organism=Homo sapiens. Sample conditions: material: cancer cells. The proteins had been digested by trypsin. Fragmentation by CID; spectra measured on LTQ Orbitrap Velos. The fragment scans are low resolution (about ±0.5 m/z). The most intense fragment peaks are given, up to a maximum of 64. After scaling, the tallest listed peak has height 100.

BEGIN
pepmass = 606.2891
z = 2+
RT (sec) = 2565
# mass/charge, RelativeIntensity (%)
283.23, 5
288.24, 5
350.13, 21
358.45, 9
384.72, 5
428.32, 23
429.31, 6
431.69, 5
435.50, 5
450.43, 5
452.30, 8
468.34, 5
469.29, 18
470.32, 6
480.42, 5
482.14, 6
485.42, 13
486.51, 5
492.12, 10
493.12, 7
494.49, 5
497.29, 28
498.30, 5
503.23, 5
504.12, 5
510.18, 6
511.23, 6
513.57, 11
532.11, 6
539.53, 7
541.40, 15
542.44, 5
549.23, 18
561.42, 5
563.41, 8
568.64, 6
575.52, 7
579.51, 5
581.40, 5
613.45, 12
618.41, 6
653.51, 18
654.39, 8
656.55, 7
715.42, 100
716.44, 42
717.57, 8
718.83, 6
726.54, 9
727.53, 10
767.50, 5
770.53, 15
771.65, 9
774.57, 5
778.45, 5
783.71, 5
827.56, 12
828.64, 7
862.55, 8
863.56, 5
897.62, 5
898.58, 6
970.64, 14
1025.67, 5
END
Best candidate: GEYFPGTGDLR, almost certain
Modified residues: none
Theoretical neutral mass: 1210.5619 Da
Share of listed intensity explained: 41%
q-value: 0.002
Cleavage: one end was not made by the enzyme
Residues whose order the peaks leave open: G1-E2, T7-D9, L10-R11
Fragment assignments: 288.24 is y2 | 561.42 is y5 | 618.41 is y6 | 715.42 is y7 | 358.45 is y7 2+ | 862.55 is y8 | 1025.67 is y9 | 513.57 is y9 2+ | 350.13 is b3 | 497.29 is b4 | 469.29 is a4 | 498.30 is b4 isotope | 716.44 is y7 isotope | 863.56 is y8 isotope